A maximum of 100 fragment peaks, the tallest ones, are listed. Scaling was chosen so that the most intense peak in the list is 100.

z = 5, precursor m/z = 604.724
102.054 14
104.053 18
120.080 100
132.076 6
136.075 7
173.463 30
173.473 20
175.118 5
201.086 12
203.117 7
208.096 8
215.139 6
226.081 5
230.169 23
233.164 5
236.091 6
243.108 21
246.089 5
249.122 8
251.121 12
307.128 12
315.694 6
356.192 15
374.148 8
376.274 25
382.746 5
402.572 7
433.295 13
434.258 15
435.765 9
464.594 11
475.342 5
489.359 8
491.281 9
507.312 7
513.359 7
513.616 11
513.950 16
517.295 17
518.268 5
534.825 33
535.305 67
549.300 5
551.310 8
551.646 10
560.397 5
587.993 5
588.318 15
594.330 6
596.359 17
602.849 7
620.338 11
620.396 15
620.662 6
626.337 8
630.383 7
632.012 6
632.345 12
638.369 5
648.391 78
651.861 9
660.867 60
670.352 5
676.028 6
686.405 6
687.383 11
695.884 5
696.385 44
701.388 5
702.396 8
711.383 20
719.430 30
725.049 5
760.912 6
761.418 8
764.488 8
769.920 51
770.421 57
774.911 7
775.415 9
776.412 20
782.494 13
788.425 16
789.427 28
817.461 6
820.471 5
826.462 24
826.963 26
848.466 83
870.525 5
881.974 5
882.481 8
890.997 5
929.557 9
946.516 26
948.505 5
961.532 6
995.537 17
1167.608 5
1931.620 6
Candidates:
  (tmt)-GFTLAEFMNQLFAN(deam)HK(tmt)DYGK(tmt) (98%)
Molecular formula: C131[13C]12H214N29[15N]3O37S | Explained intensity: 71% | Bond coverage: 17 of 19 | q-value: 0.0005 | Protein match: 2-oxoisovalerate dehydrogenase subunit alpha (CTHT_0043530, G0S8V2) | Position in protein: 173-192 | Organism: Chaetomium thermophilum | Observed mass: 3018.584 Da
Peak annotations: {"120.08": "imm F", "848.47": "b6", "648.39": "b4", "535.31": "b3", "660.87": "y7(2+)", "770.42": "y9(2+) isotope", "769.92": "y9(2+)", "696.39": "y8(2+)", "534.83": "y5(2+)", "719.43": "b5", "826.96": "y10(2+) isotope", "376.27": "y1", "826.46": "y10(2+)", "230.17": "intact tag", "243.11": "internal NQ", "711.38": "y4", "104.05": "imm M", "517.30": "b3-H2O", "596.36": "y3", "995.54": "b7", "513.95": "y9(3+) isotope", "434.26": "b2", "620.40": "a4", "356.19": "internal NQL", "102.05": "imm E", "433.30": "y2", "201.09": "internal AE", "632.35": "y12(3+) isotope", "687.38": "y8-H2O(2+)", "464.59": "y8(3+)", "513.62": "y9(3+)", "551.65": "y10(3+) isotope", "651.86": "y7-H2O(2+)", "761.42": "y9-H2O(2+) isotope", "882.48": "y11-NH3(2+) isotope", "551.31": "y10(3+)", "249.12": "internal FT", "374.15": "internal MNQ", "630.38": "b4-H2O", "136.08": "imm Y", "402.57": "y6(3+)", "507.31": "a3", "632.01": "y12(3+)", "760.91": "y9-H2O(2+)", "215.14": "internal TL", "817.46": "y10-H2O(2+)", "820.47": "a6", "246.09": "internal MN", "881.97": "y11-NH3(2+)"}

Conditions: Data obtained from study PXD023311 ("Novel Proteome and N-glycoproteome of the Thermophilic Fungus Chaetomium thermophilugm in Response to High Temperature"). Sample from Thermochaetoides thermophila. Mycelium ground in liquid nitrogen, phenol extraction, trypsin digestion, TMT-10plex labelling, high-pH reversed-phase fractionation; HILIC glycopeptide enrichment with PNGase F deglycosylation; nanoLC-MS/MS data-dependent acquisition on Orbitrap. Conditions of this sample: strain: CGMCC 3.17990; material: mycelium; medium: CCM medium; time: 3 days growth; temperature: 30, 50 and 55 °C mixed in one TMT set; fraction: 5. The proteins underwent trypsin digestion. Peptides were fragmented with HCD and the spectra were recorded on Q Exactive Plus.